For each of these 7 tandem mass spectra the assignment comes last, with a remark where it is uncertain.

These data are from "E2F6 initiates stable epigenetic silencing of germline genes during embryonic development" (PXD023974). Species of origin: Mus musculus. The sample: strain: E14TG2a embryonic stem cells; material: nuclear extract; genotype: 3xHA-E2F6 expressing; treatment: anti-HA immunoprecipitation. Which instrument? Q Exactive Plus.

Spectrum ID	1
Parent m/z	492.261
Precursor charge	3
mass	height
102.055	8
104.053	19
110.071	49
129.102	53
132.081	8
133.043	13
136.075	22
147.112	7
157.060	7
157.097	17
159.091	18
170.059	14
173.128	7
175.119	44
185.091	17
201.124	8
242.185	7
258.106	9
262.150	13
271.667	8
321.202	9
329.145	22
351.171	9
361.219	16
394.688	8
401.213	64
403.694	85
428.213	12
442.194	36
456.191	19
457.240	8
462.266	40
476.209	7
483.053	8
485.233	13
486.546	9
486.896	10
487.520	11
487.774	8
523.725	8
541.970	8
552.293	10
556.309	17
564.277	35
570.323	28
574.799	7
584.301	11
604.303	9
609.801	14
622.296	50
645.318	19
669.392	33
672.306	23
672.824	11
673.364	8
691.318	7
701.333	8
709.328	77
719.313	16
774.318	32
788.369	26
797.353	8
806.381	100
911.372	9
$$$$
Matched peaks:
175.12	y1
262.15	y2
361.22	y3
462.27	y4
622.30	y5
709.33	y6
806.38	y7
403.69	y7^2
242.19	b2
570.32	b5
669.39	b6
691.32	y6-H2O
788.37	y7-H2O
394.69	y7-H2O^2
157.10	int. PS-CO
173.13	int. TV-CO
185.09	int. PS
201.12	int. TV
258.11	int. QE
329.15	int. QEA
428.21	int. QEAV
457.24	int. KQEA
102.06	imm E
133.04	imm C(cam)
Best match: IKQEAVPSC[Carbamidomethyl]TVSR, probability 99%
Backbone bonds with an ion: 9 of 12; Protein match: Krueppel-like factor 4 (Klf4, Q60793); Protein positions: 274-286; Organism: Mus musculus; Measured neutral mass: 1473.761 Da

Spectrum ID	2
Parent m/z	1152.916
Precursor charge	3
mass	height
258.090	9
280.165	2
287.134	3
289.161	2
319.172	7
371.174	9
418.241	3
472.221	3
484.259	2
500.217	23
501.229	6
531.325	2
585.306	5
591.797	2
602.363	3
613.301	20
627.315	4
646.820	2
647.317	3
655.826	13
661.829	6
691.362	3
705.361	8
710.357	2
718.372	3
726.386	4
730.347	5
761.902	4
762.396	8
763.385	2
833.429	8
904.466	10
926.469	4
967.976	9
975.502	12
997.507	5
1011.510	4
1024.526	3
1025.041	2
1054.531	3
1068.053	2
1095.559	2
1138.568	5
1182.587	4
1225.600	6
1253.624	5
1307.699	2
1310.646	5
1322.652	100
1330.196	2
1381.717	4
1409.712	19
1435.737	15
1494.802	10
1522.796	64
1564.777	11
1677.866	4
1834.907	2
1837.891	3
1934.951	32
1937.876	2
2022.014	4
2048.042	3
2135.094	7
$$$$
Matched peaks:
319.17	y3
418.24	y4
531.33	y5
602.36	y6
762.40	y7
833.43	y8
904.47	y9
975.50	y10
1138.57	y11
1225.60	y12
613.30	y12^2
1322.65	y13
661.83	y13^2
1435.74	y14
718.37	y14^2
1564.78	y15
1677.87	y16
1837.89	y17
1934.95	y18
967.98	y18^2
2048.04	y19
1024.53	y19^2
287.13	b3
730.35	b7
926.47	b9
997.51	b10
1054.53	b11
1182.59	b12
591.80	b12^2
1253.62	b13
627.32	b13^2
1310.65	b14
655.83	b14^2
1409.71	b15
705.36	b15^2
1522.80	b16
761.90	b16^2
2022.01	b20
1011.51	b20^2
2135.09	b21
1068.05	b21^2
646.82	b14-H2O^2
647.32	b14-NH3^2
1381.72	a15
1494.80	a16
258.09	int. PC[Carbamidomethyl]
371.17	int. LPC[Carbamidomethyl]
484.26	int. LPC[Carbamidomethyl]L
500.22	int. PC[Carbamidomethyl]LE
710.36	int. PC[Carbamidomethyl]LELP
501.23	int. PC[Carbamidomethyl]LE M+1
1025.04	y19^2 M+1
Best match: SQAASERPVAGQAGVLPC[Carbamidomethyl]LELPSYAAAC[Carbamidomethyl]ALVGSR, probability 99%
Backbone bonds with an ion: 25 of 33; Protein match: DNA-directed RNA polymerase I subunit RPA43 (Polr1f, Q78WZ7); Protein positions: 11-44; Organism: Mus musculus; Measured neutral mass: 3455.726 Da

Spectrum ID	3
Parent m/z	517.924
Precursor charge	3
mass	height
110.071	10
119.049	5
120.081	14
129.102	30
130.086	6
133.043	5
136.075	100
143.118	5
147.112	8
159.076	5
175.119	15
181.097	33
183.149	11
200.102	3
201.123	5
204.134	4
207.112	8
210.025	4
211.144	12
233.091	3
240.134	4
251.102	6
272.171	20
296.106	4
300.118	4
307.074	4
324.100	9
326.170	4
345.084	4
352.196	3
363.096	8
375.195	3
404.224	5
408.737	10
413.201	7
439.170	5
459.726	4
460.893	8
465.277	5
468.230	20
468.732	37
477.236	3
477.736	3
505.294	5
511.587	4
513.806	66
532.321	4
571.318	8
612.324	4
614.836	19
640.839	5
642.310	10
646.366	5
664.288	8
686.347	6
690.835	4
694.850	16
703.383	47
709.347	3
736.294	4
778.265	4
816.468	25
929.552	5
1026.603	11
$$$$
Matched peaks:
175.12	y1
404.22	y3
532.32	y4
646.37	y5
703.38	y6
352.20	y6^2
816.47	y7
408.74	y7^2
929.55	y8
465.28	y8^2
1026.60	y9
513.81	y9^2
571.32	y10^2
614.84	y11^2
694.85	y12^2
324.10	b2
736.29	b6
505.29	y9-NH3^2
296.11	a2
183.15	int. PL-CO
211.14	int. PL
300.12	int. SDP
326.17	int. DPL
345.08	int. C[Carbamidomethyl]SD-H2O
363.10	int. C[Carbamidomethyl]SD
413.20	int. SDPL
133.04	imm C(cam)
136.08	imm Y
Best match: YC[Carbamidomethyl]SDPLIGNKQTR, probability 99%
Backbone bonds with an ion: 11 of 12; Protein match: Proliferation marker protein Ki-67 (Mki67, E9PVX6); Protein positions: 1687-1699; Organism: Mus musculus; Measured neutral mass: 1550.750 Da

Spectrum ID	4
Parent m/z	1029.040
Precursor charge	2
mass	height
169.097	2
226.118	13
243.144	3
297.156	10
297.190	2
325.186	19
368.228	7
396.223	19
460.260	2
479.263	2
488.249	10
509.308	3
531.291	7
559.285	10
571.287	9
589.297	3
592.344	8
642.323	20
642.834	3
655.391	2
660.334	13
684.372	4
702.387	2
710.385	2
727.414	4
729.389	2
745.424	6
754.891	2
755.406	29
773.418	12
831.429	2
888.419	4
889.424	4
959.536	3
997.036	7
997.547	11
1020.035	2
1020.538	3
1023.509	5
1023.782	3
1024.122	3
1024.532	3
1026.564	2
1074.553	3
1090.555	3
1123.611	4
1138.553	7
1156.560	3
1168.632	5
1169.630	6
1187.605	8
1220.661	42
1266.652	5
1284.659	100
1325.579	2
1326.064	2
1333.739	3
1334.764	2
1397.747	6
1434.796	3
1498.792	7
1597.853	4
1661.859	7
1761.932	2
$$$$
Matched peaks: none made
Best match: none found
Measured neutral mass: 2056.065 Da

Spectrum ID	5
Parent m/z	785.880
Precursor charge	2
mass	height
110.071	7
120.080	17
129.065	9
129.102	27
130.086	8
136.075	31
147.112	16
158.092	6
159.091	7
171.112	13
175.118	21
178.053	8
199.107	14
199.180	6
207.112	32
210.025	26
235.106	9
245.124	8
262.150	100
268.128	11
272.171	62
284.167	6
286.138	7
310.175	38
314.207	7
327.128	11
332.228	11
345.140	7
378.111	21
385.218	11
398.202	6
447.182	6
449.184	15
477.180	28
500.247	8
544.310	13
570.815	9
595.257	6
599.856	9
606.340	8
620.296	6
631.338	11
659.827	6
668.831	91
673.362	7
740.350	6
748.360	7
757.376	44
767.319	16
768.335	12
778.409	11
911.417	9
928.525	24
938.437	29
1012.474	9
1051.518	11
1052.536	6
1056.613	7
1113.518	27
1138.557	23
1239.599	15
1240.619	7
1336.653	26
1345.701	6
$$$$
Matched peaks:
147.11	y1
332.23	y3
544.31	y5
631.34	y6
778.41	y7
938.44	y8
1051.52	y9
1138.56	y10
1239.60	y11
620.30	y11^2
1336.65	y12
668.83	y12^2
235.11	b2
129.10	y1-H2O
130.09	y1-NH3
659.83	y12-H2O^2
207.11	a2
268.13	int. PTS-H2O
286.14	int. PTS
398.20	int. PDGK
447.18	int. FSPD
120.08	imm F
136.08	imm Y
1052.54	y9 M+1
1240.62	y11 M+1
Best match: AYPTSIC[Carbamidomethyl]FSPDGKK, probability 99%
Backbone bonds with an ion: 10 of 13; Protein match: Peptidylprolyl isomerase domain and WD repeat-containing protein 1 (Ppwd1, Q8CEC6); Protein positions: 281-294; Organism: Mus musculus; Measured neutral mass: 1569.745 Da

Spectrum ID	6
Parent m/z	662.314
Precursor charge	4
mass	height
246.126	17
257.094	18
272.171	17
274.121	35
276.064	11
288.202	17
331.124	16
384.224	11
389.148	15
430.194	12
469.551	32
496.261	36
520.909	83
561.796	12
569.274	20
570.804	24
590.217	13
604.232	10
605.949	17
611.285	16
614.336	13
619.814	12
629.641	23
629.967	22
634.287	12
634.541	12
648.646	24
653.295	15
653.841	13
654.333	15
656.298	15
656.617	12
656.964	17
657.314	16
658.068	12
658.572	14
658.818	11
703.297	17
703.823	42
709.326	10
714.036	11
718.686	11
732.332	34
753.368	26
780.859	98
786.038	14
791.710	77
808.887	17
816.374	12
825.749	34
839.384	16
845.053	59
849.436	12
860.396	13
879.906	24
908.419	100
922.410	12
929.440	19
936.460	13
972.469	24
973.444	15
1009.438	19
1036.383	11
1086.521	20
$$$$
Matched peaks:
272.17	y2
496.26	y4
611.29	y5
922.41	y8
1009.44	y9
569.27	y10^2
703.82	y13^2
469.55	y13^3
732.33	y14^2
780.86	y15^2
520.91	y15^3
816.37	y16^2
908.42	y18^2
605.95	y18^3
972.47	y19^2
648.65	y19^3
753.37	y22^3
791.71	y23^3
845.05	y24^3
274.12	b2
389.15	b3
604.23	b5
1086.52	b10
246.13	a2
276.06	int. C[Carbamidomethyl]D
331.12	int. DSQ
384.22	int. KPSA
430.19	int. DSQV
Best match: LC[Carbamidomethyl]DSQVKPSAPGPGDKSSSHDSHPR, probability 99%
Backbone bonds with an ion: 16 of 24; Protein match: Ubiquitin carboxyl-terminal hydrolase 54 (Usp54, Q8BL06); Protein positions: 1218-1242; Organism: Mus musculus; Measured neutral mass: 2645.227 Da

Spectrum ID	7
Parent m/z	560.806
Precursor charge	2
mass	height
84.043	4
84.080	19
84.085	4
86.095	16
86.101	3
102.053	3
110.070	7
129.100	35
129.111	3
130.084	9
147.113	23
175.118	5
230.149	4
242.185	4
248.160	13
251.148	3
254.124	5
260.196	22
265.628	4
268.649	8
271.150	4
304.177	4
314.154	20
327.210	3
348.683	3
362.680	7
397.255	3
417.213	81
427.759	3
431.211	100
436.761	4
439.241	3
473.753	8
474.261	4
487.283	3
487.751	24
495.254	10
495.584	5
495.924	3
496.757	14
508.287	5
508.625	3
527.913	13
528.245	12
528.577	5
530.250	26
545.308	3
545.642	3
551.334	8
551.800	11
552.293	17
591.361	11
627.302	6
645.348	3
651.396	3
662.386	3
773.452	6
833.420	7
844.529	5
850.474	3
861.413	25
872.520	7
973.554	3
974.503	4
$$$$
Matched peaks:
147.11	y1
260.20	y2
397.26	y3
591.36	y5
271.15	b2
530.25	b4
265.63	b4^2
627.30	b5
314.15	b5^2
362.68	b6^2
861.41	b7
431.21	b7^2
974.50	b8
487.75	b8^2
129.10	y1-H2O
130.08	y1-NH3
242.19	y2-H2O
254.12	b2-NH3
833.42	a7
551.80	p-H2O^2
552.29	p-NH3^2
251.15	int. HL
84.08	imm K-NH3
86.10	imm L/I
110.07	imm H
129.11	imm R
Best match: NRVC[Carbamidomethyl]PPHLK, probability 99%
Backbone bonds with an ion: 6 of 8; Protein match: Nuclear mitotic apparatus protein 1 (Numa1, E9Q7G0); Protein positions: 1909-1917; Organism: Mus musculus; Measured neutral mass: 1119.597 Da